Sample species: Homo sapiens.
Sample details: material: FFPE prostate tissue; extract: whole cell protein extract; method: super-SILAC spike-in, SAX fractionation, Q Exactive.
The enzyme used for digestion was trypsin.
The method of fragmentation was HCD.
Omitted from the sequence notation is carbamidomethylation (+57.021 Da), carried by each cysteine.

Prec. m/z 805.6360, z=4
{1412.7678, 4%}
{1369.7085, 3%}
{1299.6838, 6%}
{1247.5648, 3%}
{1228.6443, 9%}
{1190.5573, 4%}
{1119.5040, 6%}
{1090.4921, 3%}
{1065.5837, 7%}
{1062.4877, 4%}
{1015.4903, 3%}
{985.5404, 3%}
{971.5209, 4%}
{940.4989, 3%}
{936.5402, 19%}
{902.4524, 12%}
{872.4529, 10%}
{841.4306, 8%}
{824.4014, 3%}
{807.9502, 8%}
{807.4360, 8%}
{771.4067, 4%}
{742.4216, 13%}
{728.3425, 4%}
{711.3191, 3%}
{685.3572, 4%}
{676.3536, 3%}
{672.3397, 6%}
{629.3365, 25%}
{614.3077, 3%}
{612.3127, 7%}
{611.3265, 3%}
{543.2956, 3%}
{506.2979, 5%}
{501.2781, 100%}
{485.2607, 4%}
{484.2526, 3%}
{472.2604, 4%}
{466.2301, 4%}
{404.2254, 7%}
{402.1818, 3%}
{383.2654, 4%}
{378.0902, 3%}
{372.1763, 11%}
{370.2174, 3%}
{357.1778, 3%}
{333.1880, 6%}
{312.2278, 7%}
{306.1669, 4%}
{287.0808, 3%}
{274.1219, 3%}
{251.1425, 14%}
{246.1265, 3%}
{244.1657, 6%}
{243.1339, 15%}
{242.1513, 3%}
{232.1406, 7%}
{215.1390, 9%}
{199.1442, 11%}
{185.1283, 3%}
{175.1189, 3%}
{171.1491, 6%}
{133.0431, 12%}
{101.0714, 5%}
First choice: LEELENLVSSLREQCTAGAGCCLQPATGR, probability 0.99
PTMs: only the fixed ones
Chemical formula: C130H219N41O48S3
Error: +1.0 ppm
Backbone bonds with an ion: 19 of 28
Protein: Tenascin (TNC, P24821)
Order not shown by the fragments: L1-E2, S9-A17
Assigned peaks:
m/z 101.07: imm. Q
m/z 133.04: imm. C(cam)
m/z 175.12: y_1
m/z 215.14: a_2
m/z 232.14: y_2
m/z 242.15: internal-LQ
m/z 243.13: b_2
m/z 246.13: internal-CL-CO
m/z 251.14: y_5++
m/z 274.12: internal-CL
m/z 306.17: y_6-H2O++
m/z 333.19: y_3
m/z 357.18: internal-LEN
m/z 372.18: b_3
m/z 378.09: internal-GCC
m/z 402.18: internal-CLQ
m/z 404.23: y_4
m/z 484.25: y_5-NH3
m/z 485.26: b_4
m/z 501.28: y_5
m/z 611.33: y_6-H2O
m/z 612.31: y_6-NH3
m/z 614.31: b_5
m/z 629.34: y_6
m/z 711.32: b_6-NH3
m/z 728.34: b_6
m/z 742.42: y_7
m/z 824.40: b_7-NH3
m/z 841.43: b_7
m/z 902.45: y_8
m/z 940.50: b_8
m/z 1015.49: b_18++
m/z 1062.49: y_9
m/z 1119.50: y_10
m/z 1247.56: y_12